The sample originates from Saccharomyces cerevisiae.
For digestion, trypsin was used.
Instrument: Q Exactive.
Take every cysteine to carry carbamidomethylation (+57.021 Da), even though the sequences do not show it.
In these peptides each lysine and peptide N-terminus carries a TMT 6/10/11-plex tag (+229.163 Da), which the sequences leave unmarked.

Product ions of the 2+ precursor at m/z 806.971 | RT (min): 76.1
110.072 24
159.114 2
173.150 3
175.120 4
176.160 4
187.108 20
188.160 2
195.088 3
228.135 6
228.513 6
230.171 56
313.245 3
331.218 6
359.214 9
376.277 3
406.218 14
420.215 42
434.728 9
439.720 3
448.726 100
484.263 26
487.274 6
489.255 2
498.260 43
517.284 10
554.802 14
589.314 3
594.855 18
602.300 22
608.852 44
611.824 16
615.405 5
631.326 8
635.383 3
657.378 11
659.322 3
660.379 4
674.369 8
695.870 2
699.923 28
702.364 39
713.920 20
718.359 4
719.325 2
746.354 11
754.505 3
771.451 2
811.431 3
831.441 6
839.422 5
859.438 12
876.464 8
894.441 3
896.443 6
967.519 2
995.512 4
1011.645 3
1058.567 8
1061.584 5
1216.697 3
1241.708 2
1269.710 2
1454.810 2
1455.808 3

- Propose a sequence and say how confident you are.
  * EQDGSLKPLPA, 99%

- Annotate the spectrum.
  m/z 187.108: y2
m/z 230.171: tag ion
m/z 331.218: a1
m/z 359.214: b1
m/z 487.274: b2
m/z 602.300: b3
m/z 608.852: b7^2
m/z 615.405: internal-GSLK
m/z 631.326: a4
m/z 657.378: b8^2
m/z 659.322: b4
m/z 713.920: b9^2
m/z 718.359: a5
m/z 746.354: b5
m/z 754.505: y5
m/z 831.441: a6
m/z 859.438: b6
m/z 1011.645: y8
m/z 1216.697: b7

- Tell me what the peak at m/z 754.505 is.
  Peak m/z 754.505 -> y5: the last 5 residues (KPLPA), charge 1+.